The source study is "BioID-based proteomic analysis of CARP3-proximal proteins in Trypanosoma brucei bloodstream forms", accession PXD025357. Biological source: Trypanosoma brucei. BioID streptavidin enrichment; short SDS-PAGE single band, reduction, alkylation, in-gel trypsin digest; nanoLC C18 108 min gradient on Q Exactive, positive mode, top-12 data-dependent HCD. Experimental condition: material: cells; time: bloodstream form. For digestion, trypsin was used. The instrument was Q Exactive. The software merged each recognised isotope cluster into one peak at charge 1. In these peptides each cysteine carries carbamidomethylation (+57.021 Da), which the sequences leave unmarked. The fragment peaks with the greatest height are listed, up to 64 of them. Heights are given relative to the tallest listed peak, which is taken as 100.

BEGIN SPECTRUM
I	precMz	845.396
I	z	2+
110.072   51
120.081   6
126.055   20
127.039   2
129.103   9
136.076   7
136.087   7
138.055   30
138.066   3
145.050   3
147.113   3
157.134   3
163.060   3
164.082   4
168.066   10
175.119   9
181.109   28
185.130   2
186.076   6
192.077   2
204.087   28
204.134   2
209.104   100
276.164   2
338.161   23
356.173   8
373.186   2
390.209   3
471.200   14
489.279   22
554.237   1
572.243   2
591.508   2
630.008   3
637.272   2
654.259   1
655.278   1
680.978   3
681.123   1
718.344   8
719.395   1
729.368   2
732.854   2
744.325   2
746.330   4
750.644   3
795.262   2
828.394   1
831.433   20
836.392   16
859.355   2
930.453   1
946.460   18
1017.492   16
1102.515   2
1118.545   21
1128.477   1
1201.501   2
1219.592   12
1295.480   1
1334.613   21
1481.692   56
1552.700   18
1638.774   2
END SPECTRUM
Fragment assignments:
175.119 y1
276.164 y2
390.209 y3
489.279 y4
718.344 y6
831.433 y7
946.460 y8
1017.492 y9
1118.545 y10
1219.592 y11
1334.613 y12
1481.692 y13
1552.700 y14
209.104 b2
356.173 b3
471.200 b4
572.243 b5
744.325 b7
859.355 b8
1201.501 b11
373.186 y3-NH3
338.161 b3-H2O
554.237 b5-H2O
655.278 b6-H2O
181.109 a2
836.392 precursor-H2O²⁺
110.072 H immonium
120.081 F immonium
Likeliest peptide: HAFDTTADINDVNTR, 0.99
Molecular formula: C70H108N22O27
Matched intensity: 73%
Protein match: Enriched in surface-labeled proteome protein 13 (Tb07.5F10.200, Q57UQ6)
Location: 83-97
Neutral mass: 1688.777 Da